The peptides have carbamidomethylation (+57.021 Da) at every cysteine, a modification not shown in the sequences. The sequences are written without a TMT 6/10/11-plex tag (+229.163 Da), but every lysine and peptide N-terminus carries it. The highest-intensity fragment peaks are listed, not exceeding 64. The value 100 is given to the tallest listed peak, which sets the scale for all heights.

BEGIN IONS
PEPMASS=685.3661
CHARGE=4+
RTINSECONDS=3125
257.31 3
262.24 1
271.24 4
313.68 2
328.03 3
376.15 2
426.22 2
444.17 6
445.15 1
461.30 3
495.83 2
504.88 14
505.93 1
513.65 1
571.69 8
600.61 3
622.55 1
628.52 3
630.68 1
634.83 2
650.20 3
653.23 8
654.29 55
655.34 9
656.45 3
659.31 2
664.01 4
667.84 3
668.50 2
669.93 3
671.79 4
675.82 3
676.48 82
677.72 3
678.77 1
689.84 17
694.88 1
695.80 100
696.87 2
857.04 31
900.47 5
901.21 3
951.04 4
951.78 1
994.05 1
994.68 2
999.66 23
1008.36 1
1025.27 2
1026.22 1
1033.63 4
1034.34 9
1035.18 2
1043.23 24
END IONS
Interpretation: LTPIPSTSPNLQAYHQGNTQVSR
Conf.: almost certain
Other candidates: none found
Elemental formula: C116[13C]4H193N34[15N]O38 | Theoretical neutral mass: 2737.4350 Da | Precursor mass error: +0.1 ppm | Share of listed intensity explained: 60% | Backbone bonds with an ion: 6 of 22 | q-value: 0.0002
Peak identities:
- b(2)-18, 426.22
- b(2), 444.17
- b(2) M+1, 445.15
- y(9)-18^2 or b(8)-18^2, 504.88
- y(15)^3, 571.69
- b(4), 654.29
- b(4) M+1, 655.34
- b(11)^2, 675.82
- y(19)-18^3, 689.84
- y(19)^3, 695.80
- y(15)^2 or b(14)^2, 857.04
- y(16)^2, 900.47
- y(17)^2, 951.04
- y(19)-18^2 or y(19)-17^2, 1034.34
- y(19)^2, 1043.23

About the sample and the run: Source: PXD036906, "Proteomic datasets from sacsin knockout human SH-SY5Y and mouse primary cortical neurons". Species of origin: Mus musculus. The sample was digested using trypsin. Fragmentation used: CID. The fragment scans are low resolution (about ±0.5 m/z).